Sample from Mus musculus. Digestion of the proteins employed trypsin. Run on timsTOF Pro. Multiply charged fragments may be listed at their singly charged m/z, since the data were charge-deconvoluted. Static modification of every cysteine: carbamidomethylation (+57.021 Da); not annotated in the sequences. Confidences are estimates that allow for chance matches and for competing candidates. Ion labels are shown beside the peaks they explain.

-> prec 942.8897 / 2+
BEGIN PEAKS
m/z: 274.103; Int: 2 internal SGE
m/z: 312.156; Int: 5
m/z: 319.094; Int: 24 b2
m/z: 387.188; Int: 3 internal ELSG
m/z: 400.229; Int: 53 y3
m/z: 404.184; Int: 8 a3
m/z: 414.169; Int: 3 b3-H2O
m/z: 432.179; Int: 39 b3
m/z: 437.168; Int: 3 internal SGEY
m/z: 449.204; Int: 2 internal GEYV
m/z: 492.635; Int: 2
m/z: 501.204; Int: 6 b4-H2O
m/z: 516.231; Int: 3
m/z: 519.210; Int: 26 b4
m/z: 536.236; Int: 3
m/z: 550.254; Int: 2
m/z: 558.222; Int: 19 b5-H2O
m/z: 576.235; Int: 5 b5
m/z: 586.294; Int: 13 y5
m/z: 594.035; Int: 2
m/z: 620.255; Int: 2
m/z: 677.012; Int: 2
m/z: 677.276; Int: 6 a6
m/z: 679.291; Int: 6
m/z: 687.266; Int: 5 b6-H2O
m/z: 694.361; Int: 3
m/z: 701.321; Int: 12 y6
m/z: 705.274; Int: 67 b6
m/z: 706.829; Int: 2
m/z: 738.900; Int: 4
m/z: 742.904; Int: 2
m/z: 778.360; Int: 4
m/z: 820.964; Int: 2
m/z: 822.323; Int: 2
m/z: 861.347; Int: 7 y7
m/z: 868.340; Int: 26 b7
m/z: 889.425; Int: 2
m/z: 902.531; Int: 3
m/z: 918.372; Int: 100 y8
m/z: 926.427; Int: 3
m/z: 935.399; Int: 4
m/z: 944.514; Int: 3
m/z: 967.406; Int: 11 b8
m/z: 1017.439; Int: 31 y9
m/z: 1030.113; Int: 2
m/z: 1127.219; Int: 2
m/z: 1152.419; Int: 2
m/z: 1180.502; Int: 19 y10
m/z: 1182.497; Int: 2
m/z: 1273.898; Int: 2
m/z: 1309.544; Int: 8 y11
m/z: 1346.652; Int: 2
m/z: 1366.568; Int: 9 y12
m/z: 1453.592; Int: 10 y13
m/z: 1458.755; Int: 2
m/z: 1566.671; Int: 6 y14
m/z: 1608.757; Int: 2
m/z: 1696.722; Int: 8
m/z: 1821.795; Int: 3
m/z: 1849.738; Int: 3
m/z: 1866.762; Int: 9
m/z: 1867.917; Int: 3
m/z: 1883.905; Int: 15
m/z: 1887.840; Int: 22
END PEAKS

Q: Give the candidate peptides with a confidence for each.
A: [Acetyl]-M[Oxidation]ELSGEYVGCDGEPQR
Est. probability: 0.99